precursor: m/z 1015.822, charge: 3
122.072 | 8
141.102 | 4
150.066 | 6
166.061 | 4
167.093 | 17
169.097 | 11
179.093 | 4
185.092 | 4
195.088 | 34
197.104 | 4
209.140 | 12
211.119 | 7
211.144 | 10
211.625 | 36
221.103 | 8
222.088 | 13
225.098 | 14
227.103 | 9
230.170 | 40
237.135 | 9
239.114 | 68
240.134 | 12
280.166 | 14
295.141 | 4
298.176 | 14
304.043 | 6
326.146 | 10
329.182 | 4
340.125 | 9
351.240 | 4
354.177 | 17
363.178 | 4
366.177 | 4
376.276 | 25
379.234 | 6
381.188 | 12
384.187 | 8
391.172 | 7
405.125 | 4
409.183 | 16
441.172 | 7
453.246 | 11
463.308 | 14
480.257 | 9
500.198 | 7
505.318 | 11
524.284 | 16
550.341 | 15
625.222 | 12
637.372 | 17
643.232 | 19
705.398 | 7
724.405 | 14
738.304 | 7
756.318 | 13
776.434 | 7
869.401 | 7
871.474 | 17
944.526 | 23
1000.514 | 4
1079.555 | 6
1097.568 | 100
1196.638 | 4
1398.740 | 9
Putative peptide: THSDSDILTNIEDPSSHVPEFSSSSK(+229.16) (confidence 99%)
Modifications: a TMT 6/10/11-plex tag on K26
Molecular formula: C126[13C]4H202N33[15N]O50
Calculated mass: 3044.4414 Da
Explained intensity: 58%
Backbone bonds with an ion: 15 of 25
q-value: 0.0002
Precursor neutral mass: 3044.444 Da
Stretches of unproven order: T1-H2, S5-D6, T9-H17
Assignments: 185.092 [int PS], 197.104 [int HS-CO], 209.140 [int HV-CO], 211.119 [a2], 221.103 [b2-H2O], 225.098 [int HS], 227.103 [int PE], 230.170 [tag ion], 237.135 [int HV], 239.114 [b2], 326.146 [b3], 329.182 [int LTN], 340.125 [int HSD], 376.276 [y1], 405.125 [int SDSD], 409.183 [int PSSH], 441.172 [b4], 463.308 [y2], 550.341 [y3], 625.222 [b6-H2O], 637.372 [y4], 643.232 [b6], 724.405 [y5], 738.304 [b7-H2O], 756.318 [b7], 869.401 [b8], 871.474 [y6], 1000.514 [y7], 1079.555 [y8-H2O], 1097.568 [y8], 1196.638 [y9]

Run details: This one is from Mus musculus. The sample: material: liver. enzyme=trypsin. MS/MS acquired on Q Exactive HF.